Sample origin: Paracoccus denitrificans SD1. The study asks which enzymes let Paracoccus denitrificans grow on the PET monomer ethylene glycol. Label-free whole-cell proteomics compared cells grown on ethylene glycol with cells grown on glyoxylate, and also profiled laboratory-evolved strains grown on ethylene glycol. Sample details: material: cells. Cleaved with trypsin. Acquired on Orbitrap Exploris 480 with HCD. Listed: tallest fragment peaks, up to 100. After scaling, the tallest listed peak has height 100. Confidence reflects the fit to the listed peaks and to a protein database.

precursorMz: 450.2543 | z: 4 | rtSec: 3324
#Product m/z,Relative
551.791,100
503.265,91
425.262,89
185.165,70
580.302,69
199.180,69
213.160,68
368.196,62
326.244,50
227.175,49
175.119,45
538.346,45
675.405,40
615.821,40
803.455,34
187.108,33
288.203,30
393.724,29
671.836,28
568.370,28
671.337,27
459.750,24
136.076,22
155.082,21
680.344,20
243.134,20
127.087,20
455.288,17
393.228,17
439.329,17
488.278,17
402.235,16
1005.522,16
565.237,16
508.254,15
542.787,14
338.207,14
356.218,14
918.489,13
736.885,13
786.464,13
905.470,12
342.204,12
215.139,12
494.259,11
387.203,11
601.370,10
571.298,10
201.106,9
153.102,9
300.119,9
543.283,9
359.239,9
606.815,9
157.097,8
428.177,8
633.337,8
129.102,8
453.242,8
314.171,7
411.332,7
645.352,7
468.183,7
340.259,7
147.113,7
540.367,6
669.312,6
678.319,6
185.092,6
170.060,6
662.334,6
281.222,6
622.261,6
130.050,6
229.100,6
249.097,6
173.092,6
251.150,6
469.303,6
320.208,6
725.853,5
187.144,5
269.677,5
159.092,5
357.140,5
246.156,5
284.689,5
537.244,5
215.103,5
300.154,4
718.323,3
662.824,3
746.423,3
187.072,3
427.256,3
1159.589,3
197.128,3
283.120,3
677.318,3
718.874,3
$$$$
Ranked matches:
#1 VLLLEAGPSDQHIHIR (firm)
Modified residues: none
Elemental formula: C80H132N24O23
Calculated mass: 1796.9897 Da
Precursor mass error: -0.9 ppm
Explained intensity: 78%
Cleavages seen: 14 of 15
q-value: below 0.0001
Protein match: Glucose-methanol-choline oxidoreductase (Pden_1044, A1B0W1)
Residues: 39-54
Neutral mass: 1796.988 Da
Order taken from the database: V1-L2
Peak labels: int GP-CO 127.087, int GP 155.082, int PS-CO 157.097, y1 175.119, int PS 185.092, a2 185.165, int LL-CO 199.180, b2 213.160, int LE-CO 215.139, int LL 227.175, int LE 243.134, int HI 251.150, y4(2+) 269.677, y2 288.203, int PSD 300.119, int LEA 314.171, b3 326.244, y5(2+) 338.207, int LLL 340.259, int LLE 356.218, int GPSD 357.140, y9(3+) 368.196, y10(3+) 387.203, y6-NH3(2+) 393.724, y6(2+) 402.235, a4 411.332, y3 425.262, int LLEA 427.256, int PSDQ 428.177, b4 439.329, y7(2+) 459.750, int SDQH 468.183, int LLLE 469.303, y8-H2O(2+) 494.259, y8(2+) 503.265, y4 538.346, y9-H2O(2+) 542.787, y9-NH3(2+) 543.283, y9(2+) 551.791, int PSDQH 565.237, b5 568.370, y10-H2O(2+) 571.298, y10(2+) 580.302, y11-H2O(2+) 606.815, y11(2+) 615.821, y12-H2O(2+) 671.337, y12-H2O(2+)+i 671.836, y5 675.405, int PSDQHI 678.319, y12(2+) 680.344, y13(2+) 736.885, y7 918.489, y8 1005.522, y10 1159.589